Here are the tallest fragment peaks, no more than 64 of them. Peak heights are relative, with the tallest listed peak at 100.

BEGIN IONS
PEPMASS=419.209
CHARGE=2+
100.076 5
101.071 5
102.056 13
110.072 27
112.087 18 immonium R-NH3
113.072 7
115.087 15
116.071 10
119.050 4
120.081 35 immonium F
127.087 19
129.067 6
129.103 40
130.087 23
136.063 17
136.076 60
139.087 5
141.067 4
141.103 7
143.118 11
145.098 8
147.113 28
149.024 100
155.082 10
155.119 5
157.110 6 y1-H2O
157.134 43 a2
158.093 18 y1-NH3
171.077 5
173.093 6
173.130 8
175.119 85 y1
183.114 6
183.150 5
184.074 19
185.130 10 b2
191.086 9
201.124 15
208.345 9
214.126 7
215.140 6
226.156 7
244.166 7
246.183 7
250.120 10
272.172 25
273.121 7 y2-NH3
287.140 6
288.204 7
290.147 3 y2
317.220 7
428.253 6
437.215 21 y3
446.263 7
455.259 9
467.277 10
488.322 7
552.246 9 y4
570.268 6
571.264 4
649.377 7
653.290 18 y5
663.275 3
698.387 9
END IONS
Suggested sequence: ALTDFDR, confident, 99%
Modified residues: none | Elemental formula: C36H56N10O13 | Source protein: Ribosomal protein L14 (NCU00634, Q7SI18) | Protein positions: 111-117 | Observed mass: 836.403 Da | Order not shown by the fragments: A1-L2

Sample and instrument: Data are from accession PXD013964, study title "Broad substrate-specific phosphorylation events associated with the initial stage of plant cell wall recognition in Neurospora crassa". Sample origin: Neurospora crassa. Sample conditions: strain: FGSC 2489; genotype: wild type; medium: Vogel's salts, pre-grown on 2% sucrose; treatment: D-xylose; dose: 2 mM; time: 2 minute; extract: IMAC phosphopeptide enrichment. Peptides were generated by digestion with trypsin. Acquisition was done on Q Exactive.